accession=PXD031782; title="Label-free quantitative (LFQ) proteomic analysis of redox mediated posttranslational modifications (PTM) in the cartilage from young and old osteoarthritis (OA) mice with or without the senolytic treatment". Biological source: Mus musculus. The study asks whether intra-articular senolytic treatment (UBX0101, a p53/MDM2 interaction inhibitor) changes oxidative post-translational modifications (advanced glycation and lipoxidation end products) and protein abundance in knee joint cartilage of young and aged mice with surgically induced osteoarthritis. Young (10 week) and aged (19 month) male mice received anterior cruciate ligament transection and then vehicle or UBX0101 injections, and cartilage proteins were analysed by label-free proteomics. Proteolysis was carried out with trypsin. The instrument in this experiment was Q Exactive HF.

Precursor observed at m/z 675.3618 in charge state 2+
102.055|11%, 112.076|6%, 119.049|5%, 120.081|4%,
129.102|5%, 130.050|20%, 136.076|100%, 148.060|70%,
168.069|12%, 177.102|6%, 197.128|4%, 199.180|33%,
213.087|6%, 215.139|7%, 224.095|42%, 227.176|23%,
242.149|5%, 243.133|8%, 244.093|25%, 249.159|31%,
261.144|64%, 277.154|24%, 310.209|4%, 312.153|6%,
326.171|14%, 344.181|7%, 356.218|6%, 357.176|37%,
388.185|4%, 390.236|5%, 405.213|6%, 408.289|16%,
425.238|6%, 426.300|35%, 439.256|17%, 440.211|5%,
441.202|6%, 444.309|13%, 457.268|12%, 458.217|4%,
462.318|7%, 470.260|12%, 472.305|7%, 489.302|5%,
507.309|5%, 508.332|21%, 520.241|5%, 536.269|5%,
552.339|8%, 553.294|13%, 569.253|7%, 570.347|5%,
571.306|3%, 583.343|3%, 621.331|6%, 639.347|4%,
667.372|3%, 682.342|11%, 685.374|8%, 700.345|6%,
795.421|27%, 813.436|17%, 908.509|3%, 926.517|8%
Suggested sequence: LLETIDQLYLE, probability 99%
PTMs: none
Molecular formula: C62H100N12O21
Theoretical neutral mass: 1348.7126 Da
Matched intensity: 68%
Protein match: Alpha-actinin-1 (Actn1, Q7TPR4)
Species: Mus musculus
Termini: one end was not made by the enzyme
Explained peaks:
102.055,imm. E
130.050,y1-H2O
136.076,imm. Y
148.060,y1
197.128,internal TI-H2O
199.180,a2
215.139,internal TI
227.176,b2
242.149,internal QL
243.133,y2-H2O
244.093,internal DQ
249.159,internal LY-CO
261.144,y2
277.154,internal LY
326.171,internal LET-H2O
344.181,internal LET
356.218,b3
357.176,internal IDQ
390.236,internal LYL
405.213,internal QLY
439.256,b4-H2O
457.268,b4
470.260,internal IDQL
520.241,internal DQLY
552.339,b5-H2O
570.347,b5
667.372,b6-H2O
685.374,b6
795.421,b7-H2O
813.436,b7
908.509,b8-H2O
926.517,b8